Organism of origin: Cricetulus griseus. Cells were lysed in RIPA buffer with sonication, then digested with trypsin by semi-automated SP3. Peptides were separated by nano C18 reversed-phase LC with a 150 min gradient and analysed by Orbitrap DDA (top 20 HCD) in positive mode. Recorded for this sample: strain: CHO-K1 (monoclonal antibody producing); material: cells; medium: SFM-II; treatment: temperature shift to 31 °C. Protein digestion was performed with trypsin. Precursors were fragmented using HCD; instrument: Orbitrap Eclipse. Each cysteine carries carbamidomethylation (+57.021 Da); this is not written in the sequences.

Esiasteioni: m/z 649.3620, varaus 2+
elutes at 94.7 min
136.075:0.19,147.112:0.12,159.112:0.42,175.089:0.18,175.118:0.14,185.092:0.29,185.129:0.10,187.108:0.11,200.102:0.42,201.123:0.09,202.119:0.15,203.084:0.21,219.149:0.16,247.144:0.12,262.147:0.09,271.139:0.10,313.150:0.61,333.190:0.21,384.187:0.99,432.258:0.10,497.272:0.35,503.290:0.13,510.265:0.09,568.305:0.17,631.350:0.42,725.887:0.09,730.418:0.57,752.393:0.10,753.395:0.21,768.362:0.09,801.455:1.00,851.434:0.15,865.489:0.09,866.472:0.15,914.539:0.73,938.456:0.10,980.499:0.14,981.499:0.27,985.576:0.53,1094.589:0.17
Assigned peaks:
  175.12 y(1)
  262.15 y(2)
  333.19 y(3)
  432.26 y(4)
  503.29 y(5)
  631.35 y(6)
  730.42 y(7)
  801.46 y(8)
  914.54 y(9)
  985.58 y(10)
  185.09 b(2)
  313.15 b(3)
  384.19 b(4)
  497.27 b(5)
  568.31 b(6)
  866.47 b(9)
  185.13 internal AL
  200.10 internal AQ
  271.14 internal AQA
Likeliest peptide: [Acetyl]-AAQALAVQAVASR
How sure: 0.99
PTMs: acetylation on the N-terminus | Molecular formula: C55H96N18O18 | Precursor error: -4.3 ppm | Explained intensity: 69% | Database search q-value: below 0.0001